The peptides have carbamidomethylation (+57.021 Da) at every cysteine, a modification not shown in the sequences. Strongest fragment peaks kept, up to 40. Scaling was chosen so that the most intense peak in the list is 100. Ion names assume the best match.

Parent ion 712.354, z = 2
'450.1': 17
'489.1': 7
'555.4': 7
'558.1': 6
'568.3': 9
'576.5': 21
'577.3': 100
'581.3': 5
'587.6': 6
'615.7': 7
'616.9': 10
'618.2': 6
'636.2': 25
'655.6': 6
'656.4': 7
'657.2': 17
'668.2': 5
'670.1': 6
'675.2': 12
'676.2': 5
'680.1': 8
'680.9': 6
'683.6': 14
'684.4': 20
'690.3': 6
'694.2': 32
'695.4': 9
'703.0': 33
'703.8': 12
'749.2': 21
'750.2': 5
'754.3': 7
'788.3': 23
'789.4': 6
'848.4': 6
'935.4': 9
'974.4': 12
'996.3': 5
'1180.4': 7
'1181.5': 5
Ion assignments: 450.1 y3, 489.1 b4, 558.1 b5-H2O, 618.2 y4-H2O, 636.2 y4, 657.2 b6-H2O, 675.2 b6, 676.2 b6 M+1, 703.0 parent-H2O(2+), 749.2 y5, 750.2 y5 M+1, 788.3 b7, 789.4 b7 M+1, 848.4 y6, 935.4 y7, 974.4 b8
Putative IDs:
1) [Gln->pyro-Glu]-QTYLSVLWQM[Oxidation]R | secure, 99%
Modifications: cyclisation to pyroglutamate on the N-terminus and oxidation on M10

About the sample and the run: Experimental condition: run type: standard; material: synthetic tryptic peptide pool. Data were collected with CID fragmentation on Orbitrap Fusion ETD. Fragment tolerance: 0.5 m/z. Material: synthetic peptides.